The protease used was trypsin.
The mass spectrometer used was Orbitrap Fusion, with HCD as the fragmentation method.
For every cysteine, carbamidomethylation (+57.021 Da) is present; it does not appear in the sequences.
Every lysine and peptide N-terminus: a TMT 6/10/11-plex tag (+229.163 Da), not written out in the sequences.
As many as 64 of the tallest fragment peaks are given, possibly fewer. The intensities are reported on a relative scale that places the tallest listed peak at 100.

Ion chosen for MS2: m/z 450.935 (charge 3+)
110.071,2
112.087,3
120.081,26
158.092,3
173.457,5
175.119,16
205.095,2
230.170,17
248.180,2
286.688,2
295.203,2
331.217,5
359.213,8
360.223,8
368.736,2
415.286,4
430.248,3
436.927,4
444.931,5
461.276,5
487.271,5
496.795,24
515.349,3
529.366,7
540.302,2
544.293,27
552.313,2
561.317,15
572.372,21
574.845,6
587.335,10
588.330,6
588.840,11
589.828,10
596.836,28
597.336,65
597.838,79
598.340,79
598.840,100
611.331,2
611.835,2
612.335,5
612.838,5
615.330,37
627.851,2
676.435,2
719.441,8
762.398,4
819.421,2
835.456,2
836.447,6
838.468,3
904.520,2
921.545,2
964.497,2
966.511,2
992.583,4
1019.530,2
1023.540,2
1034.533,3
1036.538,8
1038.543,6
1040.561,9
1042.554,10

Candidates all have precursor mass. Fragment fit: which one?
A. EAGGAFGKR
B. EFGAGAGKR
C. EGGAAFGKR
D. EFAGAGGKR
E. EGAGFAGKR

Best fit: A
Matching b and y ions: 15 for A, 8 for B, 11 for C, 8 for D and 10 for E.

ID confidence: secure, 99%
Marked peaks:
y1: 175.12
y3^2+: 295.20
y4^2+: 368.74
y7: 921.55
y7^2+: 461.28
y8: 992.58
y8^2+: 496.80
b1: 359.21
b2: 430.25
b3: 487.27
b4: 544.29
b5: 615.33
b6: 762.40
b7: 819.42
b8^2+: 588.84
y1-NH3: 158.09
y2-NH3: 515.35
y3-NH3: 572.37
y3-NH3^2+: 286.69
y4-NH3: 719.44
y4-NH3^2+: 360.22
y7-NH3: 904.52
a1: 331.22
a5: 587.34
prec-H2O^3+: 444.93
immonium R-NH3: 112.09
immonium F: 120.08
cleaved tag: 230.17